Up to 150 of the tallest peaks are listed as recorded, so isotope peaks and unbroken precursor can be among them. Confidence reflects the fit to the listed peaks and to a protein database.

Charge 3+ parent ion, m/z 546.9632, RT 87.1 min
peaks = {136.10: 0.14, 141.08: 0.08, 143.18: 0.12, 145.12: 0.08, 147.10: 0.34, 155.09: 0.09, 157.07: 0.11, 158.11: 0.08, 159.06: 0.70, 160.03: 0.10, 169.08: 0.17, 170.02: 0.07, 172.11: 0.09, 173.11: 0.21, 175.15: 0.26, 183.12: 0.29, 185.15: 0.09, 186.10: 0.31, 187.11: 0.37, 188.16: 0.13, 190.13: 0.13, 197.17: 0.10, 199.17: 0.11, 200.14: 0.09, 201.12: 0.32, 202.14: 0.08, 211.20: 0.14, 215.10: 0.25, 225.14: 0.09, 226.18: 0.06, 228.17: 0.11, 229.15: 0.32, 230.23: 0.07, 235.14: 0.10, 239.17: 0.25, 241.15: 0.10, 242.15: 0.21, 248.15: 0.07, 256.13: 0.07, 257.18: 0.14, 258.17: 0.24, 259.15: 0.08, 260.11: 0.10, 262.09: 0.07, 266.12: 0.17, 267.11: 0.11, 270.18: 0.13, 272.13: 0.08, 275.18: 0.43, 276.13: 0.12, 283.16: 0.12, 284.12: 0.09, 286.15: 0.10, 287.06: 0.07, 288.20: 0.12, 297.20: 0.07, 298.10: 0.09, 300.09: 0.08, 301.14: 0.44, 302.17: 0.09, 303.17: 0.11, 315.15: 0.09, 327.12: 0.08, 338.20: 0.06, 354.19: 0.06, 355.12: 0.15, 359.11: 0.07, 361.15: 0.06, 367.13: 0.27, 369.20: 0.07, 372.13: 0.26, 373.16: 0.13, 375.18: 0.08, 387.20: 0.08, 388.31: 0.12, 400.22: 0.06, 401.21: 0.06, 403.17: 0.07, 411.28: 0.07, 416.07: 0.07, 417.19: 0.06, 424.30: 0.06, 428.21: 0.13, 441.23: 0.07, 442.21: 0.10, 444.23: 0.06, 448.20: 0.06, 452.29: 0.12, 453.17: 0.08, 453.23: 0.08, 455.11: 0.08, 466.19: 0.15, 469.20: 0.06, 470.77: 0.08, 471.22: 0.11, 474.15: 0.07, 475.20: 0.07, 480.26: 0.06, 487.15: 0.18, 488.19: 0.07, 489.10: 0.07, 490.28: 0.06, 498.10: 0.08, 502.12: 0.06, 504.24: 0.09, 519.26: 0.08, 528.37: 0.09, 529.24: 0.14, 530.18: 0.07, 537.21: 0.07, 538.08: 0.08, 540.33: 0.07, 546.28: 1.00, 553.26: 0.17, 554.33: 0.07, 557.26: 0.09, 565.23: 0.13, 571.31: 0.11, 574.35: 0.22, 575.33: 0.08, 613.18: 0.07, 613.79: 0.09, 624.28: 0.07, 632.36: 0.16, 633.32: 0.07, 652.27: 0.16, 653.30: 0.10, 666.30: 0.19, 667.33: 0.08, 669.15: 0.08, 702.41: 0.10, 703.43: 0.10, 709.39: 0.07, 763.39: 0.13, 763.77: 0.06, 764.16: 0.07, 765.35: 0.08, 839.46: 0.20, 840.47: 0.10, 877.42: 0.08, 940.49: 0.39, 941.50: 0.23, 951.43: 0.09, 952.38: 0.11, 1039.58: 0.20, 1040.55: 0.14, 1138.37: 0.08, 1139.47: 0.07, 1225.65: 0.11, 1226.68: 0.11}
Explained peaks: y1+ = 147.10, Imm-W = 159.06, a2+ = 201.12, b2+ = 229.15, y2-H2O+ = 257.18, a3+ = 258.17, y2+ = 275.18, b3+ = 286.15, y3+ = 388.31, b8++ = 469.20, y7++ = 470.77, y4+ = 574.35, y4+ isotope = 575.33, y5+ = 702.41, y12++ = 763.39, y6+ = 839.46, y6+ isotope = 840.47, y7+ = 940.49, y7+ isotope = 941.50, y8+ = 1039.58, y8+ isotope = 1040.55, y9+ = 1225.65
Match: IDGQWVTHQWLKK
Est. probability: 99%
Modified residues: none
Chemical formula: C77H115N21O19
Precursor error: -0.0 ppm
Share of listed intensity explained: 24%
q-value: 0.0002
Protein match: 2,3,4,5-tetrahydropyridine-2,6-dicarboxylate N-succinyltransferase (dapD, Q8X8Y7)
Observed mass: 1637.868 Da

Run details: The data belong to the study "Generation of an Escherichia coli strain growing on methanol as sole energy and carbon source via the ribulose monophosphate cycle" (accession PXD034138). This one is from Escherichia coli. The sample: material: cells. The sample was digested using trypsin. Note that the instrument was Orbitrap Fusion Lumos. MS2 resolution: low (0.5 m/z tolerance).